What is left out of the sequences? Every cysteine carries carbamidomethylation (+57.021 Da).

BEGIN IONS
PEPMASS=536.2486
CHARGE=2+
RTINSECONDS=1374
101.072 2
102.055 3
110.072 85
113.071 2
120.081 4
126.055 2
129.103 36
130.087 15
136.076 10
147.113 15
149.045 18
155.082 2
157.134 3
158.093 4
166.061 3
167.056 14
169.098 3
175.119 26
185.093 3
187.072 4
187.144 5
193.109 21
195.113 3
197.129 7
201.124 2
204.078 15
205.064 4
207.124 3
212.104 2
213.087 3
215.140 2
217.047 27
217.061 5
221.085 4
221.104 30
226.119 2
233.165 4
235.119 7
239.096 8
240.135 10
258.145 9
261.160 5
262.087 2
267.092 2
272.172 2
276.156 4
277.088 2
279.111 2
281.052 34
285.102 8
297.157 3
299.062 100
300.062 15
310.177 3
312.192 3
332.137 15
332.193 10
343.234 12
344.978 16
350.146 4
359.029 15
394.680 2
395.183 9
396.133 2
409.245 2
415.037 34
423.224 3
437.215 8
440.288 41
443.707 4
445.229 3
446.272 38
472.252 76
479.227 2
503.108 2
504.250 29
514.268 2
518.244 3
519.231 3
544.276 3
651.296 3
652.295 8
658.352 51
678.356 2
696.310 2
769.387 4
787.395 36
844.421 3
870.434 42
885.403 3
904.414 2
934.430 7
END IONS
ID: HM(+15.99)EPDLSAR, 99%
Molecular formula: C43H70N14O16S
Theoretical neutral mass: 1070.4815 Da
Precursor mass error: +1.1 ppm
Share of listed intensity explained: 34%
Bonds covered: 5 of 8
Organism: Homo sapiens
Measured neutral mass: 1070.483 Da
Ion assignments:
- imm. E, 102.055
- imm. H, 110.072
- y1-NH3, 158.093
- y1, 175.119
- b2-CH4SO, 221.104
- b2-H2O, 267.092
- b2, 285.102
- b3-CH4SO, 350.146
- b3-H2O, 396.133
- y4, 446.272
- prec-CH4SO 2+, 504.250
- y5-NH3, 544.276
- y6, 658.352
- y7-H2O, 769.387
- y7, 787.395
- y8-CH4SO, 870.434
- y8, 934.430

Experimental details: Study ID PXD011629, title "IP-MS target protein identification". Conditions of this sample: material: SDS-PAGE gel band of immunoprecipitate; treatment: immunoprecipitation with monoclonal antibody; extract: antibody pull-down, in-gel digest. Proteins were cut into peptides with trypsin. Acquired with HCD fragmentation.